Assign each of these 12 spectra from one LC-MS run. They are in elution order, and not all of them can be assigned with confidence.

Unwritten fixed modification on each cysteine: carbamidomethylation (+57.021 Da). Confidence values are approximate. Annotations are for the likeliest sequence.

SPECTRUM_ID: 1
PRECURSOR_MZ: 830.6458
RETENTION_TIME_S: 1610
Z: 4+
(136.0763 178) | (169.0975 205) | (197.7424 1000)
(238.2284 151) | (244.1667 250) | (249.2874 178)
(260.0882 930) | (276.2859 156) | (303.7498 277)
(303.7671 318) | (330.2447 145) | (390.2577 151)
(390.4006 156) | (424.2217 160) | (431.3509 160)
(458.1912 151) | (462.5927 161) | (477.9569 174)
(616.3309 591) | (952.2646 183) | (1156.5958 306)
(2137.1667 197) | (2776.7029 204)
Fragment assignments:
ion	m/z
y2	244.1667
b3	260.0882
PASDS internal	458.1912
y6	616.3309
y12	1156.5958
Candidates, best first:
  SDGAPASDSKPSSTEAAASSKETPAATEAPSSTPK isolated at M+1 (prob. 60%)

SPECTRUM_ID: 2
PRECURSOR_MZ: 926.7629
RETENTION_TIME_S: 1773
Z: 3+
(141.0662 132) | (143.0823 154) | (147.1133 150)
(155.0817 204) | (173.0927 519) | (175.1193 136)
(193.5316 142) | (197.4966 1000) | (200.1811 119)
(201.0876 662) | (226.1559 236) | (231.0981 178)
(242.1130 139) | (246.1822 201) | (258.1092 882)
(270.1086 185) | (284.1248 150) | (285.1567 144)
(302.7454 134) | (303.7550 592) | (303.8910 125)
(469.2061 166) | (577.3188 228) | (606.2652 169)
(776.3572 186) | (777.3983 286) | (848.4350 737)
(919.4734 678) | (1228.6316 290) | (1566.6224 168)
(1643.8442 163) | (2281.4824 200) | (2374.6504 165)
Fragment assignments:
ion	m/z
AA internal	143.0823
y1	147.1133
a2	173.0927
b2	201.0876
PK internal	226.1559
TE internal	231.0981
y2	246.1822
b3	258.1092
b6-H2O	469.2061
y5	577.3188
y7	777.3983
y8	848.4350
y9	919.4734
Candidates, best first:
  AEGAGTEEEGTPKENETQAAAETTEVK isolated at M+1 (prob. 85%)
Theoretical neutral mass: 2776.2523 Da
Intensity explained: 53%
Protein: Brain abundant membrane attached signal protein 1 (BASP1, A0A5F5PF14)

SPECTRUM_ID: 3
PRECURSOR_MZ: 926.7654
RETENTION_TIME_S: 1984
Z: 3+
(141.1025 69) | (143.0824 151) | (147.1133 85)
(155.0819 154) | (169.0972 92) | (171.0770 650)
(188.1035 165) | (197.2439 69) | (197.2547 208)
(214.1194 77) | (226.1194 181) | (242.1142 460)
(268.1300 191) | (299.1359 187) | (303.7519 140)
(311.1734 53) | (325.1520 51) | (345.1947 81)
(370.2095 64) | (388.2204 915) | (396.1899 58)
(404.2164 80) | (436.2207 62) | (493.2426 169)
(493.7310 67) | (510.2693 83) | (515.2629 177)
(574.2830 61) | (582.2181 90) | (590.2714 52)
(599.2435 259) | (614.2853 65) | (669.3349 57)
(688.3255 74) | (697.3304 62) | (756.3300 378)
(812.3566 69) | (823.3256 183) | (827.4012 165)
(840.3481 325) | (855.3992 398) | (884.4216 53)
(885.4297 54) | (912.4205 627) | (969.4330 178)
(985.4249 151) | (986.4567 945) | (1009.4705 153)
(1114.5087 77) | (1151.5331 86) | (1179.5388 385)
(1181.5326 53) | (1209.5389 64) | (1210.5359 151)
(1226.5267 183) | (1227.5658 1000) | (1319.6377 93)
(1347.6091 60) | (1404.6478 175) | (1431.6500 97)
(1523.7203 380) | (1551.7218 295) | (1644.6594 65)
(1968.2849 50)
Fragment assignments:
ion	m/z
PA-CO internal	141.1025
GP(ox)-CO internal	143.0824
y1	147.1133
GP internal	155.0819
PA internal	169.0972
GP(ox) internal	171.0770
GPA internal	226.1194
P(ox)GA internal	242.1142
GPP(ox) internal	268.1300
P(ox)GQ internal	299.1359
GPP(ox)G internal	325.1520
y4-H2O	370.2095
y4	388.2204
P(ox)GPAG internal	396.1899
PP(ox)GPA internal	436.2207
PP(ox)GPAG internal	493.2426
y10 2+	493.7310
y6	574.2830
b13 2+	590.2714
P(ox)GQNGE internal	599.2435
y13 2+	614.2853
y7	688.3255
b8	756.3300
a9	827.4012
b9	855.3992
a10	884.4216
a10 M+1	885.4297
b10	912.4205
y10-NH3	969.4330
y10	986.4567
b11	1009.4705
y12	1114.5087
b13	1179.5388
y13-H2O	1209.5389
y13-NH3	1210.5359
y13	1227.5658
b16	1404.6478
y15	1431.6500
a17	1523.7203
b17	1551.7218
Candidates, best first:
  GGP(ox)GERGEVGPP(ox)GPAGFP(ox)GAP(ox)GQNGEP(ox)GAK (prob. 35%)

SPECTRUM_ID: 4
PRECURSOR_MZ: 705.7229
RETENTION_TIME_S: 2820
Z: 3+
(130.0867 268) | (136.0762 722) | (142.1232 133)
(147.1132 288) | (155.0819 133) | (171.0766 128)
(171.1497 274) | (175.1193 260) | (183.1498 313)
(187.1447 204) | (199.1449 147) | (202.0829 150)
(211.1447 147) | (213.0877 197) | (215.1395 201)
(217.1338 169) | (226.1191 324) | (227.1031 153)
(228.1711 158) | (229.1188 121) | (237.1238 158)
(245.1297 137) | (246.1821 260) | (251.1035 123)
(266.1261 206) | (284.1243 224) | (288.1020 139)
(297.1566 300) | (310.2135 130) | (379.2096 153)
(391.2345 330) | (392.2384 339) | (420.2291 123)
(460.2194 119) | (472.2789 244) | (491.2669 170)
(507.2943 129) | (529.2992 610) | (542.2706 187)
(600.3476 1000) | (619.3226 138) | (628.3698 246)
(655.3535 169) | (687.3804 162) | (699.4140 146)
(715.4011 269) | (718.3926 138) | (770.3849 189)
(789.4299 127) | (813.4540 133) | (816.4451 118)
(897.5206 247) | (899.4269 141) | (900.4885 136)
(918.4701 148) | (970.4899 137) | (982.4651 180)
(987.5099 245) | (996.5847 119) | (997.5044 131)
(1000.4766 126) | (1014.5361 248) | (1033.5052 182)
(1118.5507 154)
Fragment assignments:
ion	m/z
y1-NH3	130.0867
Y immonium	136.0762
y1	147.1132
b2-NH3	211.1447
b2	228.1711
y2	246.1821
GPE internal	284.1243
PQA internal	297.1566
PIV internal	310.2135
b3	391.2345
YPQA internal	460.2194
y4	472.2789
PQAPI internal	507.2943
y5	529.2992
y6	628.3698
b6	687.3804
y7	715.4011
y8	816.4451
b8	897.5206
y10-NH3	970.4899
y10	987.5099
b9	996.5847
y11	1118.5507
Candidates, best first:
  VKYPQAPIVMGNTSVGPEVK isolated at M+1 (prob. 99%)
Theoretical neutral mass: 2113.1242 Da
Intensity explained: 41%

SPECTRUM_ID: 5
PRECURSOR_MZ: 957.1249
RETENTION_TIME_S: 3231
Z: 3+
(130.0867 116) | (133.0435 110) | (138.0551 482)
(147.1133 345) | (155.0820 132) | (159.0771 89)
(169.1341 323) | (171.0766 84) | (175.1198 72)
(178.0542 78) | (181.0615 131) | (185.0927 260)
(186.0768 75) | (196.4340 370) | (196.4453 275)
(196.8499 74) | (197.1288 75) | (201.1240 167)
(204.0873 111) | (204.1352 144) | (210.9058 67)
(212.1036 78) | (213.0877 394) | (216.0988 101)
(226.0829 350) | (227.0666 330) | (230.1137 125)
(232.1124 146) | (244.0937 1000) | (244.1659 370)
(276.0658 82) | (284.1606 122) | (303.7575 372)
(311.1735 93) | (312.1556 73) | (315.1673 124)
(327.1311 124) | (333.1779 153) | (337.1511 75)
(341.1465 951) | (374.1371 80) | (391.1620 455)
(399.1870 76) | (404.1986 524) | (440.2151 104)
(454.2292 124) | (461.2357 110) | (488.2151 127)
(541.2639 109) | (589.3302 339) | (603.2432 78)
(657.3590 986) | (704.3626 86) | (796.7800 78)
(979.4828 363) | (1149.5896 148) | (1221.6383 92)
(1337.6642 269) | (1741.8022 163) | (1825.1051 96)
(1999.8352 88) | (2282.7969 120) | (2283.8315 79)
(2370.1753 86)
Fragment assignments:
ion	m/z
y1-NH3	130.0867
y1	147.1133
y2	204.1352
a2	216.0988
b2-H2O	226.0829
b2-NH3	227.0666
b2	244.0937
SPV internal	284.1606
y3-H2O	315.1673
y3	333.1779
PDQ internal	341.1465
b3-NH3	374.1371
b3	391.1620
PVSD internal	399.1870
PDQI internal	454.2292
y4	461.2357
b4	488.2151
PDQIS internal	541.2639
y5	589.3302
b5	603.2432
y6	704.3626
y8	979.4828
y10	1149.5896
y12	1337.6642
Candidates, best first:
  QDFPDQISPVSDTTSTGLFQDKQEGK isolated at M+1 (prob. 90%)
  QDFPDQ(deam)ISPVSDTTSTGLFQDKQEGK (prob. 5%)
Theoretical neutral mass: 2867.3461 Da
Intensity explained: 45%
Protein: Microtubule associated protein 1B (MAP1B, A0A9L0TGU3)

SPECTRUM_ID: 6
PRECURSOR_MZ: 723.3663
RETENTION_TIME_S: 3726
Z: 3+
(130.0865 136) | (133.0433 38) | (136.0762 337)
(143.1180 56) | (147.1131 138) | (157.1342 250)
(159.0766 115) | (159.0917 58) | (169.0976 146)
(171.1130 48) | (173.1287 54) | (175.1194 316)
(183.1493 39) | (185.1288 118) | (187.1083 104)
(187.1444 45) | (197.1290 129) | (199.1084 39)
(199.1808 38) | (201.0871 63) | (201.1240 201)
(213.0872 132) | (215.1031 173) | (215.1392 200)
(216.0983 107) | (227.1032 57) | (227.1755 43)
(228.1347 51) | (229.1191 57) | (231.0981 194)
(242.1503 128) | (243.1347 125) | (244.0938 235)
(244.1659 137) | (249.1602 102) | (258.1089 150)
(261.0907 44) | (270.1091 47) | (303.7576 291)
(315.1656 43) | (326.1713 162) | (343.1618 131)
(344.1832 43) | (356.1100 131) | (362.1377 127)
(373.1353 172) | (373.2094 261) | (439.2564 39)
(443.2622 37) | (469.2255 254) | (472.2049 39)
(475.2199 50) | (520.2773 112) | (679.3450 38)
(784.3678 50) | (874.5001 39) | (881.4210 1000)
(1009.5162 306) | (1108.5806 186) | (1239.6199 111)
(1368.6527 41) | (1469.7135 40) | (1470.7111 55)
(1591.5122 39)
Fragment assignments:
ion	m/z
Y immonium	136.0762
y1	175.1194
a2	187.1083
b2	215.1031
a3	315.1656
LTE-H2O internal	326.1713
b3	343.1618
LTE internal	344.1832
TEM internal	362.1377
DQE internal	373.1353
y3	469.2255
b4	472.2049
LTEM internal	475.2199
y6	784.3678
y7	881.4210
y8	1009.5162
y9	1108.5806
y10	1239.6199
y12	1469.7135
y12 M+1	1470.7111
Candidates, best first:
  VDQEILTEMVKPSIDYMR isolated at M+1 (prob. 99%)
Theoretical neutral mass: 2166.0701 Da
Intensity explained: 45%
Protein: LanC-like protein 2 (LANCL2, A0A9L0TLG7)

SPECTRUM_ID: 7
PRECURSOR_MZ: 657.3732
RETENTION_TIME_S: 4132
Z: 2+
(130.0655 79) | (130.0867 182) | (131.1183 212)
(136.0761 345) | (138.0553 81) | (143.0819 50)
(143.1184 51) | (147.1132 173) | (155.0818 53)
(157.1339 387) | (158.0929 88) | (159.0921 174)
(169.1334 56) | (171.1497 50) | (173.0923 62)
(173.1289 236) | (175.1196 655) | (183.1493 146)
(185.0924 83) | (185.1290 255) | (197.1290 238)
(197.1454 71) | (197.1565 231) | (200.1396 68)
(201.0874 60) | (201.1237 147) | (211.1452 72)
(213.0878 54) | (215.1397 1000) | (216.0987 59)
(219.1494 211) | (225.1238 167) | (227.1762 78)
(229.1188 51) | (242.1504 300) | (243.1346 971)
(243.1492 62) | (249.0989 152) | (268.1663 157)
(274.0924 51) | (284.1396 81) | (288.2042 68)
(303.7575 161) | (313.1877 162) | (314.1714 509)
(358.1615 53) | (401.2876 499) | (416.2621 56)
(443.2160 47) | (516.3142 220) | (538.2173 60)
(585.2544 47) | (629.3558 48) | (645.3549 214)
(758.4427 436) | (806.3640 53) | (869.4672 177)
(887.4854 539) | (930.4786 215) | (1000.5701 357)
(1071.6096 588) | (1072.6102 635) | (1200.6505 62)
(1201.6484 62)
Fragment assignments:
ion	m/z
AI-CO internal	157.1339
y1-NH3	158.0929
Q(deam)A-CO internal	173.0923
y1	175.1196
AI internal	185.1290
Q(deam)A internal	201.0874
DL-CO internal	201.1237
a2	215.1397
b2-H2O	225.1238
LL internal	227.1762
DL internal	229.1188
b2	243.1346
y2	288.2042
b3	314.1714
LED internal	358.1615
y3	401.2876
Q(deam)AIE internal	443.2160
y4	516.3142
y5	645.3549
y6	758.4427
y7-H2O	869.4672
y7	887.4854
y8	1000.5701
y9	1071.6096
y9 M+1	1072.6102
y10	1200.6505
y10 M+1	1201.6484
Candidates, best first:
  IQ(deam)AIELEDLLR (prob. 98%)
Theoretical neutral mass: 1312.7238 Da
Intensity explained: 65%
Protein: Biglycan (BGN, O46403)

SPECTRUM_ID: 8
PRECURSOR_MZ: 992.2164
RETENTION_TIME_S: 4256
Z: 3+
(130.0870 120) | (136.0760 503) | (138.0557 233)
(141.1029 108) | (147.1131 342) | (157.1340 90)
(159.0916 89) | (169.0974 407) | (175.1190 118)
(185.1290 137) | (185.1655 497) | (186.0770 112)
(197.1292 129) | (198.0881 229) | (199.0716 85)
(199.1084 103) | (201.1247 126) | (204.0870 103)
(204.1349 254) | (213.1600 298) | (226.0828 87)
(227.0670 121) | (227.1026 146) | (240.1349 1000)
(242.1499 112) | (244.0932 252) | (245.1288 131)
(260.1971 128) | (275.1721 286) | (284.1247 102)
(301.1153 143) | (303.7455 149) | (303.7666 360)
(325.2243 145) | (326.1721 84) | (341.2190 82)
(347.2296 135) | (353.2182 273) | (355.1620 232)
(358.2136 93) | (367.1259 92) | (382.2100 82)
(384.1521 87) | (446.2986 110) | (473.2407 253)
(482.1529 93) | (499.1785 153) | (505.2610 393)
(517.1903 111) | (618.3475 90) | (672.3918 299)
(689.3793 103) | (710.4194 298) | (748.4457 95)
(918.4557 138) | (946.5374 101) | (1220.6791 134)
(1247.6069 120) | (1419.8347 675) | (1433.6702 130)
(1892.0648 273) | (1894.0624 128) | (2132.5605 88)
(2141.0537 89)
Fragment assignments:
ion	m/z
y1-NH3	130.0870
y1	147.1131
a2	185.1655
b2	213.1600
PAA internal	240.1349
y2	260.1971
DPA internal	284.1247
QDG internal	301.1153
LDP internal	326.1721
b3	341.2190
y3	347.2296
PAAL internal	353.2182
DPAA internal	355.1620
LPF internal	358.2136
y4	446.2986
PFLD internal	473.2407
y6	672.3918
y13 2+	710.4194
y17 2+	946.5374
y13	1419.8347
y17	1892.0648
Candidates, best first:
  LVQDGTDPAALPFLDPNARPLVPEVSIK isolated at M+2 (prob. 90%)
Theoretical neutral mass: 2971.6019 Da
Intensity explained: 45%
Protein: Multifunctional protein CAD (CAD, A0A3Q2HXE5)

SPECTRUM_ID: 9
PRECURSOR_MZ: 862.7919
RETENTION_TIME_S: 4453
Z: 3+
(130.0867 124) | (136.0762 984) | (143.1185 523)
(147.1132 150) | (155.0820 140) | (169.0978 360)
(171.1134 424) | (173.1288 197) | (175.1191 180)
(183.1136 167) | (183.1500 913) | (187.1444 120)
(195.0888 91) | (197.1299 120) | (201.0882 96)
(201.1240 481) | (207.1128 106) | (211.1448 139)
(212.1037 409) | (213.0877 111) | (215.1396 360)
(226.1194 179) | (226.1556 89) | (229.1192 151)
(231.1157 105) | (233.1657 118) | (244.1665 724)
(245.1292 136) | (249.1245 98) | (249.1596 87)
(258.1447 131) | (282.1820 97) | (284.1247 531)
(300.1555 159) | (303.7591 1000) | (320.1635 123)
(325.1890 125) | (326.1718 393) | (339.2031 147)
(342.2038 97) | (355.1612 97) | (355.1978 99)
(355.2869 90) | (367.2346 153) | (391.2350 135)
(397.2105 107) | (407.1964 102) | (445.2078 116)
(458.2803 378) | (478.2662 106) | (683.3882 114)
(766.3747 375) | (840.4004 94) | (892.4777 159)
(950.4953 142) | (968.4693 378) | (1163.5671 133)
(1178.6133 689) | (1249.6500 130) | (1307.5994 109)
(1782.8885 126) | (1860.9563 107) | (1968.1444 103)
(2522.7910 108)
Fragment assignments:
ion	m/z
y1-NH3	130.0867
y1	147.1132
PGA internal	226.1194
y2-H2O	226.1556
y2	244.1665
LGS internal	258.1447
LAP internal	282.1820
PAD internal	284.1247
ADL internal	300.1555
VPGA internal	325.1890
PID internal	326.1718
PGAL internal	339.2031
b7 2+	342.2038
LGSP internal	355.1978
y3	391.2350
PADL internal	397.2105
b4	458.2803
y4	478.2662
b7	683.3882
y8	968.4693
y10	1178.6133
y11	1249.6500
Candidates, best first:
  KMVVPGALGSPADLAPIDVEFSFPK isolated at M+1 (prob. 90%)
Theoretical neutral mass: 2584.3611 Da
Intensity explained: 34%
Protein: Periaxin (PRX, A0A3Q2I4C1)

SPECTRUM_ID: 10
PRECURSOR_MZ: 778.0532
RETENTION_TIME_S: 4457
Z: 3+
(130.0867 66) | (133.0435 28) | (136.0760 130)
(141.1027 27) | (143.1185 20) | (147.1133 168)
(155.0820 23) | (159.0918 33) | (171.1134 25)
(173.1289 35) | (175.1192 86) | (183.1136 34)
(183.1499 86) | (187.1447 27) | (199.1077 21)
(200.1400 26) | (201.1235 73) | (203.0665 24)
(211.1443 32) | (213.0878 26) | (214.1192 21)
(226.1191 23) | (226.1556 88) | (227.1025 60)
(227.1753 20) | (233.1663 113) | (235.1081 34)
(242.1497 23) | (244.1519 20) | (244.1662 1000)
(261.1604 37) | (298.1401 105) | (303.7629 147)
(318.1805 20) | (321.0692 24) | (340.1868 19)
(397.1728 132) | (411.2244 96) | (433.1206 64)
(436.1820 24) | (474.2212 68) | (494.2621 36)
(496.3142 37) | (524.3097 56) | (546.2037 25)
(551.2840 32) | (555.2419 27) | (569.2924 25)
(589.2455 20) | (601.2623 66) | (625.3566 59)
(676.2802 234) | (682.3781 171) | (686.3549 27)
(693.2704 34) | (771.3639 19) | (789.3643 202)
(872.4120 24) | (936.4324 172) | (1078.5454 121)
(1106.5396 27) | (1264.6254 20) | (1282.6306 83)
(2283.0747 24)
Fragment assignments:
ion	m/z
y1-NH3	130.0867
GL-CO internal	143.1185
y1	147.1133
GP internal	155.0820
GL internal	171.1134
LS-CO internal	173.1289
LS-H2O internal	183.1136
a2	183.1499
PE-CO internal	199.1077
LS internal	201.1235
SD internal	203.0665
b2	211.1443
DP internal	213.0878
y2-H2O	226.1556
PE internal	227.1025
LF-CO internal	233.1663
y2	244.1662
LF internal	261.1604
PEA internal	298.1401
FGL internal	318.1805
b3	340.1868
PPSD internal	397.1728
b4	411.2244
SDDD internal	433.1206
y4	474.2212
a5	496.3142
b5	524.3097
PEALTG internal	569.2924
y5	589.2455
PPSDFG internal	601.2623
b6	625.3566
y6	676.2802
b7	682.3781
y7	789.3643
y8	936.4324
b11	1078.5454
y10	1106.5396
b13-H2O	1264.6254
b13	1282.6306
Candidates, best first:
  IPEALTGPPSDFGLFLSDDDPK isolated at M+1 (prob. 99%)
Theoretical neutral mass: 2330.1318 Da
Intensity explained: 80%
Protein: Talin 1 (TLN1, A0A9L0T6A2)

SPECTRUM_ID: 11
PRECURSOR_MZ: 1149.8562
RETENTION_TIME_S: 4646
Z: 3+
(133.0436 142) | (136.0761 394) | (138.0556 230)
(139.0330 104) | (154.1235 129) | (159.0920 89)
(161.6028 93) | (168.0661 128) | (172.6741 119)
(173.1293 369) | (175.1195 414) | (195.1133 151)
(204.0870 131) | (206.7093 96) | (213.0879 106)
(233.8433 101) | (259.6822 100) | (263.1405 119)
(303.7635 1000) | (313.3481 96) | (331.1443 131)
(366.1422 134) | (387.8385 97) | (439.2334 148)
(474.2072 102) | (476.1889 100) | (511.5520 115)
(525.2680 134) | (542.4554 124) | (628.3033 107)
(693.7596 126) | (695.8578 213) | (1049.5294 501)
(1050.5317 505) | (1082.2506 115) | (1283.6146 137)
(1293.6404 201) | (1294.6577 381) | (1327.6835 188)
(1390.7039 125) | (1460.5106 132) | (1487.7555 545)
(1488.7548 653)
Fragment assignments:
ion	m/z
C(cam) immonium	133.0436
W immonium	159.0920
a2	173.1293
y1	175.1195
CLG internal	331.1443
PPPF internal	439.2334
y9 2+	525.2680
y5	628.3033
y12 2+	695.8578
y9	1049.5294
y9 M+1	1050.5317
y11	1293.6404
y12	1390.7039
y13	1487.7555
y13 M+1	1488.7548
Candidates, best first:
  TVSDCCPDFWDFCLGVPPPFPPVQGCVHR isolated at M+1 (prob. 60%)

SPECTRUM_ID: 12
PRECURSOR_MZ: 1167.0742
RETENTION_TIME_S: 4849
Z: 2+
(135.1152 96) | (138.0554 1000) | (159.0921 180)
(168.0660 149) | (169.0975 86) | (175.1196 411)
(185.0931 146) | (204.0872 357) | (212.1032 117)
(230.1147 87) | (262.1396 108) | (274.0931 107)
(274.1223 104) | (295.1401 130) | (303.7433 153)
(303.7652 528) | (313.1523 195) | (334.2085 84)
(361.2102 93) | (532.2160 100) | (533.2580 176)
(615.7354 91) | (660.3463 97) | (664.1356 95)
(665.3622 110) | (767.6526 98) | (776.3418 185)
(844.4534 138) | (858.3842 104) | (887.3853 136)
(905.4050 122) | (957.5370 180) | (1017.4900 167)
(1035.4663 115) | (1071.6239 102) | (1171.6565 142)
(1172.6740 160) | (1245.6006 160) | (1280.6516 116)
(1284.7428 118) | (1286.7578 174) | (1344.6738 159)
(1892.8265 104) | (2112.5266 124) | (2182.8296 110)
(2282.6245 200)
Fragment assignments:
ion	m/z
W immonium	159.0921
b3-H2O	212.1032
b3	230.1147
y2	262.1396
b4-H2O	313.1523
y3	361.2102
y5	533.2580
y7	776.3418
y8-NH3	887.3853
y9	1017.4900
y11	1245.6006
y12	1344.6738
Candidates, best first:
  AGTTWTQEIVDLIQNEGDVDK isolated at M+1 (prob. 90%)
Theoretical neutral mass: 2331.1230 Da
Intensity explained: 23%
Protein: Sulfotransferase (SULT1C4, A0A5F5PUX8)

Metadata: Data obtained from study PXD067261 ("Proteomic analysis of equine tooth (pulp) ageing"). Species: Equus caballus. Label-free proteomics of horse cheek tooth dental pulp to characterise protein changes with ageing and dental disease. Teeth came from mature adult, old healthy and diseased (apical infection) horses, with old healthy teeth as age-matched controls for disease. Sample conditions: material: dental pulp of cheek tooth; extract: guanidine hydrochloride extract. Proteolysis: trypsin. Measured on Q Exactive HF.